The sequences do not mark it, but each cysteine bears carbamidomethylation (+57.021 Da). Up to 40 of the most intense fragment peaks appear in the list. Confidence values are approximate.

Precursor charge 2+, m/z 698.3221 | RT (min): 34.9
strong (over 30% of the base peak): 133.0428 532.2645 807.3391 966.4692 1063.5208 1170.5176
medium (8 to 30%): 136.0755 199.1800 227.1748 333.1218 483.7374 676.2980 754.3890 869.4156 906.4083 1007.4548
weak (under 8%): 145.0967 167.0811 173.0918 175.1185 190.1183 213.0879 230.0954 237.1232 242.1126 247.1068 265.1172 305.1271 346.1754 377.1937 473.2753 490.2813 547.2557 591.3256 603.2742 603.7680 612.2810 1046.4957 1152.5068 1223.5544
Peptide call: TACPPDYTLAMR (near certain)
Chemical formula: C59H94N16O19S2
Theoretical neutral mass: 1394.6323 Da
Error: -1.9 ppm
Explained intensity: 68%
Bonds covered: 9 of 11
Precursor neutral mass: 1394.630 Da
Annotated peaks: {"imm C(cam)": 133.0428, "imm Y": 136.0755, "a2": 145.0967, "b2": 173.0918, "y1": 175.1185, "internal PD": 213.0879, "internal YT-CO": 237.1232, "internal YT-H2O": 247.1068, "internal YT": 265.1172, "a3": 305.1271, "b3": 333.1218, "y3": 377.1937, "y8(2+)": 483.7374, "y4": 490.2813, "y9(2+)": 532.2645, "y5": 591.3256, "y10-H2O(2+)": 603.2742, "y10-NH3(2+)": 603.7680, "y10(2+)": 612.2810, "y6": 754.3890, "y7": 869.4156, "y8": 966.4692, "y9-NH3": 1046.4957, "y9": 1063.5208, "y10": 1223.5544}
Probable second peptide in the scan: LIYTVMENNSGR/2 at m/z 698.85, with b2 227.1748, y5 547.2557, y6 676.2980, y7 807.3391, y8 906.4083, y9 1007.4548, y10 1170.5176

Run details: Sample details: run type: standard. Fragmentation | HCD. Material: synthetic peptides.